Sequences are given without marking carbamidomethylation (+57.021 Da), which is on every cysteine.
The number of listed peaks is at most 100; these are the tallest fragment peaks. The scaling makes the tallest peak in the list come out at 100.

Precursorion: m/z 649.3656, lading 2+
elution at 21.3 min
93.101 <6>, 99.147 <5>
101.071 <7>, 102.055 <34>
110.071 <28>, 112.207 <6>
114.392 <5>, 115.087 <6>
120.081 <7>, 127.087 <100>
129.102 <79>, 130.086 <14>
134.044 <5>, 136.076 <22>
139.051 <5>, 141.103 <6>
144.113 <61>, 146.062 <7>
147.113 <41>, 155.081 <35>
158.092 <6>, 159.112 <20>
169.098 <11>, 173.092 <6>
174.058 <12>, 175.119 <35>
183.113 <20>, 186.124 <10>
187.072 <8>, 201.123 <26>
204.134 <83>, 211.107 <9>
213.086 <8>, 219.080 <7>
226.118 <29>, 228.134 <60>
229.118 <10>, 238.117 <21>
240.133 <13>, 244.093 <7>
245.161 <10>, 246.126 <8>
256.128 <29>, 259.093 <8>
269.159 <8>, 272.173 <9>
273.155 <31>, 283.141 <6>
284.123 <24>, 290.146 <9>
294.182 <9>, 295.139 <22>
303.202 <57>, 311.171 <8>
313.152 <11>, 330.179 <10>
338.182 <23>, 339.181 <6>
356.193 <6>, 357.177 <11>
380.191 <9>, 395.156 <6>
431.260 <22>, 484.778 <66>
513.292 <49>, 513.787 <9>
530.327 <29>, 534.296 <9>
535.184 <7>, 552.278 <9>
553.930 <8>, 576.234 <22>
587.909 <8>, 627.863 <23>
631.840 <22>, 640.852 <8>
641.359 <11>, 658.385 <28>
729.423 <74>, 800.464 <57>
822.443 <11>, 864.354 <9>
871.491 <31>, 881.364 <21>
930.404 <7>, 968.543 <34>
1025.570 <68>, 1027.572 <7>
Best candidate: [Carbamyl]-KTGPAAAQVQVGK (confident, 99%)
Chemical formula: C55H96N18O18
Monoisotopic mass: 1296.7150 Da
Error: +1.3 ppm
Bond coverage: 11 of 12
Protein: Treacle protein (TCOF1, Q13428)
Precursor neutral mass: 1296.717 Da
Stretches of unproven order: K1-T2
Annotated peaks: y1 = 147.113 | y2 = 204.134 | y3 = 303.202 | y4 = 431.260 | y5 = 530.327 | y6 = 658.385 | y7 = 729.423 | y8 = 800.464 | y9 = 871.491 | y10 = 968.543 | y10^2 = 484.778 | y11 = 1025.570 | y11^2 = 513.292 | b2 = 273.155 | b3 = 330.179 | y1-18 = 129.102 | y1-17 = 130.086 | y2-18 = 186.124 | y6-17 = 641.359 | b2-17 = 256.128 | b3-17 = 313.152 | b6-17 = 552.278 | a1 = 144.113 | a2 = 245.161 | prec-17^2 = 640.852 | int. GP-28 = 127.087 | int. PA-28 = 141.103 | int. GP = 155.081 | int. PA = 169.098 | int. GPA = 226.118 | int. QV = 228.134 | int. PAA = 240.133 | int. PAAA = 311.171 | int. QVQ = 356.193 | imm. Q = 101.071

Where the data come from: The sample analysed here came from Homo sapiens. Sample conditions: strain: LoVo. Digested with trypsin. Fragmentation: HCD.